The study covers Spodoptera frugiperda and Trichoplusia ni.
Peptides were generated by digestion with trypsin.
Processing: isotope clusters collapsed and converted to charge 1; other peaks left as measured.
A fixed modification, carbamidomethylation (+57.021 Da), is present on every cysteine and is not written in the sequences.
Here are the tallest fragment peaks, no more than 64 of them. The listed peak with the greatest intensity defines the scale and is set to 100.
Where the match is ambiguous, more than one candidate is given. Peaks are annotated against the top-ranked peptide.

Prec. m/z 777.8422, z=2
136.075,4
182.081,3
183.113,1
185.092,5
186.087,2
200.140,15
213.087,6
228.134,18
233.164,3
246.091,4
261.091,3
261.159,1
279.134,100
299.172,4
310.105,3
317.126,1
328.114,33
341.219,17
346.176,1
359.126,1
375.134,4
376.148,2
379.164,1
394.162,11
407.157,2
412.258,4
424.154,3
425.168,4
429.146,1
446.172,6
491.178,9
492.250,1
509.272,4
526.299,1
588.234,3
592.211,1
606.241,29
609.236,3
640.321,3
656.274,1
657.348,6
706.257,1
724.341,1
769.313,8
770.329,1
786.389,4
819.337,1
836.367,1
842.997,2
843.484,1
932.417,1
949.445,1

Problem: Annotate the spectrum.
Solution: 182.081 is y_1, 279.134 is y_2, 394.162 is y_3, 606.241 is y_5, 228.134 is b_2, 341.219 is b_3, 412.258 is b_4, 526.299 is b_5, 786.389 is b_7, 949.445 is b_8, 376.148 is y_3-H2O, 491.178 is y_4-H2O, 588.234 is y_5-H2O, 509.272 is b_5-NH3, 932.417 is b_8-NH3, 200.140 is a_2, 185.092 is internal PD-CO, 186.087 is internal AN, 213.087 is internal PD, 246.091 is internal NM, 261.091 is internal ME, 299.172 is internal IAN, 317.126 is internal ANM, 328.114 is internal PDD, 375.134 is internal NME, 424.154 is internal MEY, 425.168 is internal PDDP, 446.172 is internal ANME, 136.075 is Imm-Y

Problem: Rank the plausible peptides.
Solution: NLIANMEYPDDPY
Chance of being right: 0.99

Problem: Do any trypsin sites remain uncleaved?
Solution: No missed cleavages.

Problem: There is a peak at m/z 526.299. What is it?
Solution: The peak at m/z 526.299 comes from b_5, that is, the first 5 residues (NLIAN), charge 1+.